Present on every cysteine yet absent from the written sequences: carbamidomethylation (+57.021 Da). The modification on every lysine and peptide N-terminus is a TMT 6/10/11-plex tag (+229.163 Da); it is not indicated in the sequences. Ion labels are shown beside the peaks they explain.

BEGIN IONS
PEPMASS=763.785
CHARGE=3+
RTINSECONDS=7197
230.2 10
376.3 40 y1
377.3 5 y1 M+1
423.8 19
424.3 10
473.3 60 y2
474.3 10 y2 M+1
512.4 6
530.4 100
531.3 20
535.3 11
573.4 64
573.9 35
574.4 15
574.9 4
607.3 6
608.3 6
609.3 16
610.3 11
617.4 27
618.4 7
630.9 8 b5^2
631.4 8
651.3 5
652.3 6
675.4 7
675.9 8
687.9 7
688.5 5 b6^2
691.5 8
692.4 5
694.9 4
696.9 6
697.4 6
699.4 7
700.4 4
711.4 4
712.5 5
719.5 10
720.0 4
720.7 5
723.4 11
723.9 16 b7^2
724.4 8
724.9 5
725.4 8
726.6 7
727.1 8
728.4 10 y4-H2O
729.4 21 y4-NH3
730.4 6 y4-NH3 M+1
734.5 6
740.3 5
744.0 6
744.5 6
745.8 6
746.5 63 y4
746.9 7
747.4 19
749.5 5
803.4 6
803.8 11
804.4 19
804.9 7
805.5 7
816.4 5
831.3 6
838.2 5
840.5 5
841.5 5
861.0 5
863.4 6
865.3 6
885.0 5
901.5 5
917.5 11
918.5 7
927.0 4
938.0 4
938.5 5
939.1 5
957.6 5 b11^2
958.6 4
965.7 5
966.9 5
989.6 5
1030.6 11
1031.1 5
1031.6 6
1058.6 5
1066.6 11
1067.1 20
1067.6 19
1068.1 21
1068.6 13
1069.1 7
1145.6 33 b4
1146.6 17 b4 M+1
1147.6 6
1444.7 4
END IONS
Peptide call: KKNSDDAPWSPK
Probability: 99%
Calculated mass: 2288.3300 Da | Matched intensity: 26% | Cleavages seen: 7 of 11 | Precursor neutral mass: 2288.333 Da

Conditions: The study covers Homo sapiens and Bos taurus. The sample: material: eye lens; extract: tryptic peptides, high-pH reversed-phase fraction; fraction: 4. Digested with trypsin. Spectra from Orbitrap Fusion Lumos, fragmentation method CID. Fragment m/z values are accurate only to about 0.5.